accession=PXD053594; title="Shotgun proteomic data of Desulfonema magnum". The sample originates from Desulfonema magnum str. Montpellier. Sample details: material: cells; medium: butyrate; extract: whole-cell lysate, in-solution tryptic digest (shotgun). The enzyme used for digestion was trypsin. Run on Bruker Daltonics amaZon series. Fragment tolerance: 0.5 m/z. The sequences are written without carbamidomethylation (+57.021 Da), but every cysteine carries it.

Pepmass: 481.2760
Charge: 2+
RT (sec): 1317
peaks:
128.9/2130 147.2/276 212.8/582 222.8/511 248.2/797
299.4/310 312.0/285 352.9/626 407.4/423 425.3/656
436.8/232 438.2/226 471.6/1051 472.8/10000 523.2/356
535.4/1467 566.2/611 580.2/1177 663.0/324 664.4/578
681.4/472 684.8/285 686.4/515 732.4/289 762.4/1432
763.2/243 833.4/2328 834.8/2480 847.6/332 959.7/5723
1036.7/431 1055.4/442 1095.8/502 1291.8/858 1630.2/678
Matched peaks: [(128.9, "y1-H2O"), (147.2, "y1"), (248.2, "y2"), (299.4, "b3"), (535.4, "y5"), (566.2, "b6-NH3"), (686.4, "a7"), (762.4, "y7"), (763.2, "y7+i"), (833.4, "y8")]
Sequence: KAVQVGMTK
Certainty: very strong, 99%
Modifications: none
Formula: C41H76N12O12S
Explained intensity: 26%
Backbone bonds with an ion: 6 of 8
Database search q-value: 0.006
From protein: Uncharacterized protein (dnm_066050, A0A975BS28)